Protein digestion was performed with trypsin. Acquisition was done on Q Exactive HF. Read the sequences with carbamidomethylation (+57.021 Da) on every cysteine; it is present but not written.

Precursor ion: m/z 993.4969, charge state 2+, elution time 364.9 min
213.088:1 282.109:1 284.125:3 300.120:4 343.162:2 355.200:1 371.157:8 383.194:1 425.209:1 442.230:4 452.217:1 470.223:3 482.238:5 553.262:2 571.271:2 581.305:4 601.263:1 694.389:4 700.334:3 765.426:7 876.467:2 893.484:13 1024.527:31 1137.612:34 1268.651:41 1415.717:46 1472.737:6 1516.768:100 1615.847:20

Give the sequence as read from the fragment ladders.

The precursor appears at m/z 993.4969 with charge 2+; its neutral mass is 1984.979 Da.

The y series is read from the C-terminus and starts from water plus a proton (19.018):
y ion 482.238: +463.220 = a gap, not read here
y ion 581.305: +99.067 = V
y ion 694.389: +113.084 = L/I
y ion 765.426: +71.037 = A
y ion 893.484: +128.058 = Q
y ion 1024.527: +131.043 = M
y ion 1137.612: +113.085 = L/I
y ion 1268.651: +131.039 = M
y ion 1415.717: +147.066 = F
y ion 1516.768: +101.051 = T
y ion 1615.847: +99.079 = V
The gap from the last y ion to the whole peptide (MH+) is 370.14, which corresponds to a gap, not read here

b ladder, starting at 1.007 for a proton, read from the N-terminus:
b ion 300.120: +299.113 = a gap, not read here
b ion 371.157: +71.037 = A
b ion 470.223: +99.066 = V
b ion 571.271: +101.048 = T

From these steps alone: <gap 299.113>AVTFMLMQALV<gap 463.220>. Leu and Ile weigh the same, so both are written L.

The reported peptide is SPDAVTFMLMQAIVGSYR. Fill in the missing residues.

The gap of 299.113 is SPD, calculated 299.112.
The gap of 463.220 is GSYR, calculated 463.218.
Calculated mass 1984.975 Da; observed 1984.979 Da.

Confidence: near certain, 99%
Ions assigned: y13 = 1516.768, y12 = 1415.717, y11 = 1268.651, y10 = 1137.612, y9 = 1024.527, y14 = 1615.847, y8 = 893.484, b4 = 371.157, y7 = 765.426, y4 = 482.238, y5 = 581.305, b3 = 300.120, y6 = 694.389, a5 = 442.230, b5 = 470.223, internal-PDA = 284.125, b7-H2O = 700.334, b6-H2O = 553.262, a4 = 343.162, b6 = 571.271, y8-NH3 = 876.467, b5-H2O = 452.217, internal-PDAV = 383.194, b3-H2O = 282.109, internal-PD = 213.088